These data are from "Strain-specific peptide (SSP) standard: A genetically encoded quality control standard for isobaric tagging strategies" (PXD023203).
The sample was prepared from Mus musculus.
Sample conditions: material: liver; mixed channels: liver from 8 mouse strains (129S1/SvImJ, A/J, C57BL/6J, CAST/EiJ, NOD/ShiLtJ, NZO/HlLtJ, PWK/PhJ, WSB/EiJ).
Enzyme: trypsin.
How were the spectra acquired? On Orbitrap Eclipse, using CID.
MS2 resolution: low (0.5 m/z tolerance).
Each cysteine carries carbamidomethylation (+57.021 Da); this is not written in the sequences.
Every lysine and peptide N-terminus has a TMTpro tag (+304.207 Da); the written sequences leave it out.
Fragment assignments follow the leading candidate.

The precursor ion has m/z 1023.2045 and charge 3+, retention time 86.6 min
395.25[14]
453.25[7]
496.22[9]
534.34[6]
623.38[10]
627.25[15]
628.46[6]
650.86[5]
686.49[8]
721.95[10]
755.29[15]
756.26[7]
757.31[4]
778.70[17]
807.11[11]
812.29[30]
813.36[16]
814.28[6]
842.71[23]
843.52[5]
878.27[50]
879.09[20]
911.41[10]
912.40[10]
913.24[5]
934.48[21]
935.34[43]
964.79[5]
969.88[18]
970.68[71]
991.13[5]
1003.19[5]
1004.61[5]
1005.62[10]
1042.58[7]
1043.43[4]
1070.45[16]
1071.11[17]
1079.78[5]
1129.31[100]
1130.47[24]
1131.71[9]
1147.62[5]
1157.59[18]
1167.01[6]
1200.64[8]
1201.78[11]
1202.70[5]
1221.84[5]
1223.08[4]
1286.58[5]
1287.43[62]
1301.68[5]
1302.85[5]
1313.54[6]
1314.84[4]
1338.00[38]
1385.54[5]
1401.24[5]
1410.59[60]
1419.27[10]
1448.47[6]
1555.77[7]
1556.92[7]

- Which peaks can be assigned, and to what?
  395.25: y3, 496.22: y4, 534.34: b3, 627.25: y5, 721.95: b15++, 755.29: y6, 756.26: y6 M+1, 778.70: b16++, 807.11: b17++, 812.29: y7, 842.71: b18++, 878.27: b19++, 911.41: y8, 934.48: b20++ or y19++, 969.88: y20++ or b21++, 1004.61: b22-H2O++, 1129.31: y10, 1157.59: b25++, 1200.64: y11, 1201.78: b12, 1202.70: b12 M+1, 1286.58: b27++, 1313.54: y12, 1555.77: b16, 1556.92: b16 M+1

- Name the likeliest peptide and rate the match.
  SAAPGGGSVAAAVAALGAALASMVGQMTYGR
Confidence in the match: secure

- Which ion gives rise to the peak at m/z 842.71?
  That's b18++ at m/z 842.71, in other words the first 18 residues (SAAPGGGSVAAAVAALGA), charge 2+.

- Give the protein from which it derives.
  Formimidoyltransferase-cyclodeaminase (Ftcd, Q91XD4), residues 351 to 381.

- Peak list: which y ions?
  y3, y4, y5, y6, y7, y8, y10, y11 and y12.